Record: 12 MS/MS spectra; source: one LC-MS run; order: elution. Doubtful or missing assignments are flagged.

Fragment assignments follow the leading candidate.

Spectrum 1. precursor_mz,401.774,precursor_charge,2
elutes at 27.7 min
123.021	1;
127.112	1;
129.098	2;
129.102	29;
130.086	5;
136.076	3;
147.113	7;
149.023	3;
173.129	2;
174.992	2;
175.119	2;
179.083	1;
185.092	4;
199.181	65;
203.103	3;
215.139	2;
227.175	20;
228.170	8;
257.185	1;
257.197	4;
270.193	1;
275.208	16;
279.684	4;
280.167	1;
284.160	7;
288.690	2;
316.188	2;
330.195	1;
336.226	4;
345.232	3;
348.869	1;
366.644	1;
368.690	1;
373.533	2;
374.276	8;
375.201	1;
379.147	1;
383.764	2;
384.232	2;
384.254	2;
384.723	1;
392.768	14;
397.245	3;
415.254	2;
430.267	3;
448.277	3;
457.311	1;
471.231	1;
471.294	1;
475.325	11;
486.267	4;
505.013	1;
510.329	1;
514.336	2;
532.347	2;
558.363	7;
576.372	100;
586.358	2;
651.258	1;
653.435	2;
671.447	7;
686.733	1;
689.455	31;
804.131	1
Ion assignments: y5+ = 576.372 | a2+ = 199.181 | y6+ = 689.455 | y1-H2O+ = 129.102 | b2+ = 227.175 | y2+ = 275.208 | parent-H2O++ = 392.768 | y4+ = 475.325 | internal-VK = 228.170 | y3+ = 374.276 | y6-H2O+ = 671.447 | y1+ = 147.113 | y5-H2O+ = 558.363 | y1-NH3+ = 130.086 | y6-H2O++ = 336.226 | y2-H2O+ = 257.197 | y5-H2O++ = 279.684 | internal-TT-H2O = 185.092 | internal-TTVK = 430.267 | internal-TT = 203.103 | y6++ = 345.232 | y5++ = 288.690 | internal-LT = 215.139 | internal-LTTV = 415.254 | internal-LTT = 316.188 | y4-H2O+ = 457.311 | b5-H2O+ = 510.329
Possible sequences:
#1 LLTTVKK, 0.98
PTMs: none; Protein match: Pyruvate decarboxylase (PDC11, P83779); Protein positions: 335-341; Measured neutral mass: 801.533 Da

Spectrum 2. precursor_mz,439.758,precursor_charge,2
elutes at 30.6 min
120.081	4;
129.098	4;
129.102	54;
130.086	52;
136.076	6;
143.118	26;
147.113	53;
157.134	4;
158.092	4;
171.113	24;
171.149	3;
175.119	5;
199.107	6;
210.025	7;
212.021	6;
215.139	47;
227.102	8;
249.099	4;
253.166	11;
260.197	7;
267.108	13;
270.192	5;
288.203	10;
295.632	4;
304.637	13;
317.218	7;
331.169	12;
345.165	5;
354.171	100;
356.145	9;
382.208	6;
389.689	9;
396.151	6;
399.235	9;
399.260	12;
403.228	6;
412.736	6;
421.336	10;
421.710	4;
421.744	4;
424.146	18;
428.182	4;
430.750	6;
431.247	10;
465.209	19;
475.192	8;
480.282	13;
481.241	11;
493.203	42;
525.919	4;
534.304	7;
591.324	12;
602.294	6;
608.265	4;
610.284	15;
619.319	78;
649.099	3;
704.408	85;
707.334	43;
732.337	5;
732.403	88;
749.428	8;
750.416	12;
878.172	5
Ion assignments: b6+ = 732.403 | a6+ = 704.408 | b5+ = 619.319 | y1-H2O+ = 129.102 | y1+ = 147.113 | y1-NH3+ = 130.086 | y4+ = 480.282 | a5+ = 591.324 | b2-NH3+ = 253.166 | parent-NH3++ = 431.247 | b3+ = 399.235 | y2+ = 260.197 | y3+ = 317.218 | b3-NH3+ = 382.208 | imm Y = 136.076 | b5-NH3+ = 602.294 | parent-H2O++ = 430.750 | b2+ = 270.192
Possible sequences:
#1 LREYGLK, 0.80
Measured neutral mass: 877.501 Da

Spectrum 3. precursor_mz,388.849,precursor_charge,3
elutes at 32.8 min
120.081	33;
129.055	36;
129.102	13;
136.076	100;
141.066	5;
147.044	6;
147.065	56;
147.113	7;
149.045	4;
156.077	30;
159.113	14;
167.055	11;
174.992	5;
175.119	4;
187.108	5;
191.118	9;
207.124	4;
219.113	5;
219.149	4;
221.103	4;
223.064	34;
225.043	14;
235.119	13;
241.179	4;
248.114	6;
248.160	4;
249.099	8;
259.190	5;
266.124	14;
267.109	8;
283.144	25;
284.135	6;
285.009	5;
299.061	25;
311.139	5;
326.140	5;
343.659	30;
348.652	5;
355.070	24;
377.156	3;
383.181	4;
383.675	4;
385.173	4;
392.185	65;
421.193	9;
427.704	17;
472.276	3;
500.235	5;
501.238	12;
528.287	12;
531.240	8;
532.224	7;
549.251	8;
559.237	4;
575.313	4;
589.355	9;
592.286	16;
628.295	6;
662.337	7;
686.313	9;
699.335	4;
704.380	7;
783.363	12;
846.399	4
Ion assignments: -
Possible sequences: none found
Measured neutral mass: 1163.525 Da

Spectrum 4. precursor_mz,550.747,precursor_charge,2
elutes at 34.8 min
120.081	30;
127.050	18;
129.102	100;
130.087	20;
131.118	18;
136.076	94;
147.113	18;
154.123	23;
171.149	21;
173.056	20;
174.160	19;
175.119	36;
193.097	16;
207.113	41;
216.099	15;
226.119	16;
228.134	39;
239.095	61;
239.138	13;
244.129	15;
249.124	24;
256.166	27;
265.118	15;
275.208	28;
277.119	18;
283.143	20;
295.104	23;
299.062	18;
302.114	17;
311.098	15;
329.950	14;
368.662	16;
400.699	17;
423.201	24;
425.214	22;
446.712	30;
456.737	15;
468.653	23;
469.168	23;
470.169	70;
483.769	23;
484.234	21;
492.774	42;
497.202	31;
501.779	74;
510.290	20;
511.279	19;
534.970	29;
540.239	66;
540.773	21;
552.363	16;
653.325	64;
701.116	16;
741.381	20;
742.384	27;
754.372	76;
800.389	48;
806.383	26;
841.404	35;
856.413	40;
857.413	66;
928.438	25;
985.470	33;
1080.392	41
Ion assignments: imm Y = 136.076 | y6+ = 754.372 | y4+ = 540.239 | y5+ = 653.325 | y1+ = 175.119 | y7+ = 841.404 | y8+ = 928.438 | y3+ = 425.214 | b2+ = 173.056
Possible sequences:
#1 GDSSTIDSYR, 0.98
PTMs: none; Protein match: Uncharacterized protein (CAALFM_C600930CA, Q59WV8); Protein positions: 36-45; Measured neutral mass: 1099.479 Da

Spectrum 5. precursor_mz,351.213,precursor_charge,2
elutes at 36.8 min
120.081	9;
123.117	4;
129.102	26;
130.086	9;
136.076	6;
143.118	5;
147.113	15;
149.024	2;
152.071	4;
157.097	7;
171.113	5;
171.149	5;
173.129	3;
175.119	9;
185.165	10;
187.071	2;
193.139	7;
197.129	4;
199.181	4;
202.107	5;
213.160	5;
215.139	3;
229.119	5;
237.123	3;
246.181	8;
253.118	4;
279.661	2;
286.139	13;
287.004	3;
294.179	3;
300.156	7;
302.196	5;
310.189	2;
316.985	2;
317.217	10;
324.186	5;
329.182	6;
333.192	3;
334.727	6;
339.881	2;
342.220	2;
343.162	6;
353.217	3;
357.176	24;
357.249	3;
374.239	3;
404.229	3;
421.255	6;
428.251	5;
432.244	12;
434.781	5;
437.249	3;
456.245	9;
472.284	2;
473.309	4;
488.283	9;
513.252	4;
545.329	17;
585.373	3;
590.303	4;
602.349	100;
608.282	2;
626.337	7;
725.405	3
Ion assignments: y6+ = 602.349 | a2+ = 129.102 | internal-GIDA = 357.176 | y5+ = 545.329 | y1+ = 147.113 | internal-GID = 286.139 | y4+ = 432.244 | y3+ = 317.217 | y1-NH3+ = 130.086 | b5+ = 456.245 | y2+ = 246.181 | internal-IDA = 300.156 | b2+ = 157.097 | a5+ = 428.251 | internal-GI = 171.113 | internal-ID = 229.119 | internal-GI-CO = 143.118 | internal-DA = 187.071
Possible sequences:
#1 VGIDAVK, 0.98
PTMs: none; Protein match: Pyruvate carboxylase (PYC2, A0A1D8PLY4); Protein positions: 691-697; Measured neutral mass: 700.411 Da

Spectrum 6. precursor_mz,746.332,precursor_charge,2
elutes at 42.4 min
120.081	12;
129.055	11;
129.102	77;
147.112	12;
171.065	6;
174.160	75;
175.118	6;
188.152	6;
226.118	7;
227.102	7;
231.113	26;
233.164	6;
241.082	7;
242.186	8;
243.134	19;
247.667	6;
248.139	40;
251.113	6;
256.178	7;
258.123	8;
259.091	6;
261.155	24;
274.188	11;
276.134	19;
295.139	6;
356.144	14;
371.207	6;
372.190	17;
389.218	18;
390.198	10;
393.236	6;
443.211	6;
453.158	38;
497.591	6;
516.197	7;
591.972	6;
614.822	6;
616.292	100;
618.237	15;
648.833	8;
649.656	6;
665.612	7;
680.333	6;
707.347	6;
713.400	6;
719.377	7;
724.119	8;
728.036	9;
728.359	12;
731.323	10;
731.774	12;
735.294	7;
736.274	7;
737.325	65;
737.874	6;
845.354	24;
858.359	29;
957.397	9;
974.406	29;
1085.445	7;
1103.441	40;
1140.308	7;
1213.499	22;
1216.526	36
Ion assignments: y5+ = 616.292 | y1-H2O+ = 129.102 | parent-H2O++ = 737.325 | a2+ = 248.139 | y9+ = 1103.441 | y10+ = 1216.526 | b7-H2O+ = 858.359 | y8+ = 974.406 | y2+ = 261.155 | y7+ = 845.354 | b10-H2O+ = 1213.499 | b2+ = 276.134 | internal-LE = 243.134 | b3+ = 389.218 | b3-NH3+ = 372.190 | internal-PEE = 356.144 | imm F = 120.081 | y1+ = 147.112 | y3+ = 390.198 | y6+ = 731.323 | b2-H2O+ = 258.123 | b9-NH3+ = 1085.445 | internal-EE-H2O = 241.082 | internal-PE = 227.102 | internal-EE = 259.091 | b3-H2O+ = 371.207
Possible sequences:
#1 QFLEENDPEENK, 0.99
PTMs: none; Protein match: Pyridoxine 4-dehydrogenase (CAALFM_CR09100CA, A0A1D8PTW9); Protein positions: 67-78; Measured neutral mass: 1490.649 Da

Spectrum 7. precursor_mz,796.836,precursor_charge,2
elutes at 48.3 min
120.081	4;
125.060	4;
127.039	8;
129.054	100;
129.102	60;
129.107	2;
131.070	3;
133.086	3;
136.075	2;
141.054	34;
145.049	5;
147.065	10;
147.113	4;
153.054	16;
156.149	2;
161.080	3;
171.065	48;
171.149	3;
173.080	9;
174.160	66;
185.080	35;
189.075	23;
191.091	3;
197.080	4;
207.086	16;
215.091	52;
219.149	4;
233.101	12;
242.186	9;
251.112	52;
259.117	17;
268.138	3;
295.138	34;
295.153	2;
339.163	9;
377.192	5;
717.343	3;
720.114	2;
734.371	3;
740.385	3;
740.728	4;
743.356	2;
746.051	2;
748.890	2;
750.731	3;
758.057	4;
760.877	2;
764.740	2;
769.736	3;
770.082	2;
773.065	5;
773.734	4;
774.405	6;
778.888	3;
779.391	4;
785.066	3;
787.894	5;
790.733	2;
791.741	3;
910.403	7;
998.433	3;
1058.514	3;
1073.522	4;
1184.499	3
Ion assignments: -
Possible sequences: no confident match
Measured neutral mass: 1591.657 Da

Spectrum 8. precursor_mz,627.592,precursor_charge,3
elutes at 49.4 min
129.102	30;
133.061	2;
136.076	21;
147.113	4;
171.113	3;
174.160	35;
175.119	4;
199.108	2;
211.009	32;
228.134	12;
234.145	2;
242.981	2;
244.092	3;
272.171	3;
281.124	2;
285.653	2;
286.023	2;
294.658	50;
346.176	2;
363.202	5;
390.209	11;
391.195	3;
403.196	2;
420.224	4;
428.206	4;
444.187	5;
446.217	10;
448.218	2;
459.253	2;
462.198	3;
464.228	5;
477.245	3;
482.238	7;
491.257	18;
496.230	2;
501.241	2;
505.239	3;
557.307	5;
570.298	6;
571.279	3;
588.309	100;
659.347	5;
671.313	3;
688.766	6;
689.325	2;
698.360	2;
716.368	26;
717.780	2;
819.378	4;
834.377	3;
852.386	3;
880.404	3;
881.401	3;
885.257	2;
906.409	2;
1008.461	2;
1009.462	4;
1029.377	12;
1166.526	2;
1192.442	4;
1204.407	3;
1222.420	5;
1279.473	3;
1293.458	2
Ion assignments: -
Possible sequences: no peptide assigned
Measured neutral mass: 1879.754 Da

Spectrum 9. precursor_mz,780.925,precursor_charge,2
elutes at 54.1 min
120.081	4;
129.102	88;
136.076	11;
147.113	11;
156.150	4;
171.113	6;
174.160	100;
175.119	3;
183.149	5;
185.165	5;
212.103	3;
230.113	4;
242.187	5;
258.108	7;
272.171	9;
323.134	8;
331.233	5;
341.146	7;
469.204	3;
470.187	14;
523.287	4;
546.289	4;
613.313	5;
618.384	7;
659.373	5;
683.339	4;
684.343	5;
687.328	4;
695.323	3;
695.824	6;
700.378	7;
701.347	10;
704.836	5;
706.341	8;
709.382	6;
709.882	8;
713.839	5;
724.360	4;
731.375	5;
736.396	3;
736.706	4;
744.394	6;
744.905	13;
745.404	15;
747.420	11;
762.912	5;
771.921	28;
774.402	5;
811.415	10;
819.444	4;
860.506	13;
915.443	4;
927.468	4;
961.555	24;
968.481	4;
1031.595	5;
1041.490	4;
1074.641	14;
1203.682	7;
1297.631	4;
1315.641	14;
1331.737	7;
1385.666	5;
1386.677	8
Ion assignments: y1-H2O+ = 129.102 | parent-H2O++ = 771.921 | y9+ = 961.555 | y10+ = 1074.641 | b4-NH3+ = 470.187 | y8+ = 860.506 | y7+ = 747.420 | y1+ = 147.113 | b6+ = 701.347 | b3-NH3+ = 341.146 | y11+ = 1203.682 | y6+ = 618.384 | y12+ = 1331.737 | y3+ = 331.233 | y2-H2O+ = 242.187 | b6-H2O+ = 683.339 | b2+ = 230.113 | b4-H2O+ = 469.204 | b2-H2O+ = 212.103
Possible sequences:
#1 QTQELTIESTVAIK, 0.99
PTMs: none; Protein match: asparagine--tRNA ligase (DED81, Q59R18); Protein positions: 170-183; Measured neutral mass: 1559.835 Da

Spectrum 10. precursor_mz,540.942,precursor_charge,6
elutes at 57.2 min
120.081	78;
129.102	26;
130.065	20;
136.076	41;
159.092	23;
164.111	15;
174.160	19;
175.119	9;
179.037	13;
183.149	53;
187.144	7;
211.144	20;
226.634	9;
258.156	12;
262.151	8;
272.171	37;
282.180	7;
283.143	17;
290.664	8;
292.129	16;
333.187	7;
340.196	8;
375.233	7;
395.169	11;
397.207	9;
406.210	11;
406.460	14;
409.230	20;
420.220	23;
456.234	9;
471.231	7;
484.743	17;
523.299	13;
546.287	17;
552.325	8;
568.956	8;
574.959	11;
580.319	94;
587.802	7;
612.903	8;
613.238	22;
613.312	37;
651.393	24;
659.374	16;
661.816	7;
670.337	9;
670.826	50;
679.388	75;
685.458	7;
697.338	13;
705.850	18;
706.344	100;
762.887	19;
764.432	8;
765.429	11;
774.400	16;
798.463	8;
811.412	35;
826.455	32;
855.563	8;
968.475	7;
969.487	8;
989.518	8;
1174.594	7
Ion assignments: -
Possible sequences: no confident match
Measured neutral mass: 3239.608 Da

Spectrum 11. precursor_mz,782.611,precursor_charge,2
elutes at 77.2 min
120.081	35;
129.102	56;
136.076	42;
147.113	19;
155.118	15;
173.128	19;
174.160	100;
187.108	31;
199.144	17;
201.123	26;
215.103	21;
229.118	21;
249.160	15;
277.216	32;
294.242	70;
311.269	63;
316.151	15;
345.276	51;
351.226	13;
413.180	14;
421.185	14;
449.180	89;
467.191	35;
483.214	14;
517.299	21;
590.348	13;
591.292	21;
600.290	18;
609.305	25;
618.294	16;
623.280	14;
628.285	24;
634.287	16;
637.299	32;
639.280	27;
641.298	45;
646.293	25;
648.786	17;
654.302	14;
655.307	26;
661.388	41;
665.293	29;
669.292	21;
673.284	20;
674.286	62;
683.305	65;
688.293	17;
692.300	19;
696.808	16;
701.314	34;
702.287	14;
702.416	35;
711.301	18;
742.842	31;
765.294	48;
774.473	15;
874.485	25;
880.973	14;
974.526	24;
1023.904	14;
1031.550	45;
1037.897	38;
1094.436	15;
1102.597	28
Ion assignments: -
Possible sequences: unknown
Measured neutral mass: 1563.207 Da

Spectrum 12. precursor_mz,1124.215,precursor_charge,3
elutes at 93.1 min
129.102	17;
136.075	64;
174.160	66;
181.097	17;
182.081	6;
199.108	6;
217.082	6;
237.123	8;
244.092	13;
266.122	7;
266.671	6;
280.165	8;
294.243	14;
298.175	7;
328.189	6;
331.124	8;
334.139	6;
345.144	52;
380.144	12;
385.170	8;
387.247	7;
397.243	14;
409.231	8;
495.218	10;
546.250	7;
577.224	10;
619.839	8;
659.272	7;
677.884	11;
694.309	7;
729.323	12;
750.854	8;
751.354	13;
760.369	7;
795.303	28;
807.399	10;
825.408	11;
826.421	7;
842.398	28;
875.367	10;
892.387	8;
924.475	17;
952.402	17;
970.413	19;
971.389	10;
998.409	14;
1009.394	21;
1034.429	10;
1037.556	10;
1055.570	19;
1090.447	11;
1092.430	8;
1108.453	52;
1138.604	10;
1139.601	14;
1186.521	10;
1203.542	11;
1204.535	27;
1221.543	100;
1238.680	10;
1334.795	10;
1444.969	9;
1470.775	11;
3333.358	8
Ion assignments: -
Possible sequences: unidentified
Measured neutral mass: 3369.623 Da

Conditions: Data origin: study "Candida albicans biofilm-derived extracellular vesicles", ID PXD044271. Sample origin: Candida albicans. Proteomic identification of proteins carried by extracellular vesicles isolated from 48-h biofilms of Candida albicans, used to study the vesicles' roles in caspofungin tolerance, biofilm detachment and proteolytic activity. The deposited run covers vesicles from strain SC5314. Sample details: strain: SC5314; material: biofilm-derived extracellular vesicles; medium: RPMI 1640 with HEPES; time: 48 h biofilm growth. The protease here was trypsin. The mass spectrometer used for acquisition was Q Exactive HF.